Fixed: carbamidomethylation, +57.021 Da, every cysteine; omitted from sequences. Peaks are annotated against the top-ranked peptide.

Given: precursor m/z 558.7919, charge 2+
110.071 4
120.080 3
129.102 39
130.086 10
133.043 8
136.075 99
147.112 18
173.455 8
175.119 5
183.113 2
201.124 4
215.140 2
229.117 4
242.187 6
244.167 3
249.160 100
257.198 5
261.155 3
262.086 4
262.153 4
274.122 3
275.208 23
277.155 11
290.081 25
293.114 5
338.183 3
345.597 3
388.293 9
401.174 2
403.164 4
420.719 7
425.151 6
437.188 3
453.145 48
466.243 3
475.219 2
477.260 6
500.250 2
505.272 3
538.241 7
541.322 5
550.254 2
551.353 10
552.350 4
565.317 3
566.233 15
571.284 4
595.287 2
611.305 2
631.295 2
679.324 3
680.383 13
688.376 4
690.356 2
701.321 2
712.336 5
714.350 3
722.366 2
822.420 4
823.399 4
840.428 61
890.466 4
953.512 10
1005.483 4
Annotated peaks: 147.112 (y1 +K) | 275.208 (y2 +K) | 388.293 (y3 +I) | 551.353 (y4 +Y) | 840.428 (y6 +CE) | 420.719 (y6++) | 953.512 (y7 +I) | 477.260 (y7++) | 277.155 (b2 +YI) | 437.188 (b3 +C) | 566.233 (b4 +E) | 129.102 (y1-H2O) | 130.086 (y1-NH3) | 257.198 (y2-H2O) | 822.420 (y6-H2O) | 823.399 (y6-NH3) | 249.160 (a2) | 242.187 (int. IK) | 262.086 (int. CE-CO) | 274.122 (int. IC) | 290.081 (int. CE) | 293.114 (int. EY) | 403.164 (int. ICE) | 453.145 (int. CEY) | 133.043 (imm C(cam)) | 136.075 (imm Y)
Peptide: YICEYIKK (confidence 99%)
Calculated monoisotopic mass: 1115.5685 Da | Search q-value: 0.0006 | Protein: DegT/DnrJ/EryC1/StrS aminotransferase family protein (HMPREF0397_1958, D5RFH3) | Residues: 400-407 | Residues the ladder does not order: none

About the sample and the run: The sample was taken from Fusobacterium nucleatum subsp. nucleatum ATCC 23726. Conditions of this sample: strain: ATCC 23726. The digesting enzyme was trypsin. Fragmentation by HCD; spectra measured on Orbitrap Fusion.